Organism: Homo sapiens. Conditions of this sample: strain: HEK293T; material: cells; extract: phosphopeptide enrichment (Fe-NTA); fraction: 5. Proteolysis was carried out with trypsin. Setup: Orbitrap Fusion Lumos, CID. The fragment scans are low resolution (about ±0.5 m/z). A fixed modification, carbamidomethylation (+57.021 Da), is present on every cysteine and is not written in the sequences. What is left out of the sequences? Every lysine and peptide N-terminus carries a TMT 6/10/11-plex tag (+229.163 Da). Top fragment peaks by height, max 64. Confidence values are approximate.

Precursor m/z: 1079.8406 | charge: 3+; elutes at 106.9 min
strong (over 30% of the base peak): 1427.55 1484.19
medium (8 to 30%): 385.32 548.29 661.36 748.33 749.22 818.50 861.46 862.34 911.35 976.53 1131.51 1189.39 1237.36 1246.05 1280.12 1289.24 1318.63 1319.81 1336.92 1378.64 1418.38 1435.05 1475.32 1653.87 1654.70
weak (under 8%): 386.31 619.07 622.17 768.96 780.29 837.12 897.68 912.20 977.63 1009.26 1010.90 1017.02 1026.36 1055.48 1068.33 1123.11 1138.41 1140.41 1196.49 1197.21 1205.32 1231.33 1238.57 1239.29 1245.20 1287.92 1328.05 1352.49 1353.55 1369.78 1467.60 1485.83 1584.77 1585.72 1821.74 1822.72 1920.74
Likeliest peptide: YTQGTGGDEVDDS[Phospho]VSVNDIDLSLYIPR - uncertain; or YTQGTGGDEVDDSVS[Phospho]VNDIDLSLYIPR - uncertain
The doubt is over which residue is modified.
Organism: Homo sapiens
Neutral mass: 3236.500 Da
Peak labels, assuming the first: 385.32: y3 | 548.29: y4 | 661.36: y5 | 748.33: y6 | 861.46: y7 | 976.53: y8 | 1318.63: y11 | 622.17: b3 | 780.29: b5 | 1138.41: b9 | 1352.49: b11 | 1467.60: b12 | 1131.51: b19²⁺ | 1189.39: b20²⁺ | 1289.24: b22²⁺ | 1427.55: b24²⁺ | 837.12: y15-H3PO4²⁺ | 1231.33: y23-H3PO4²⁺ | 768.96: b13-H3PO4²⁺ | 818.50: b14-H3PO4²⁺ | 1821.74: b16-H3PO4 | 1196.49: b21-H3PO4²⁺ | 1378.64: b24-H3PO4²⁺ | 1418.38: b24-H2O²⁺ | 1435.05: b25-H3PO4²⁺ | 911.35: b16-H3PO4²⁺ or b15²⁺ | 1280.12: y23²⁺ or b22-H2O²⁺ | 386.31: y3 isotope | 749.22: y6 isotope | 977.63: y8 isotope | 1319.81: y11 isotope | 1822.72: b16-H3PO4 isotope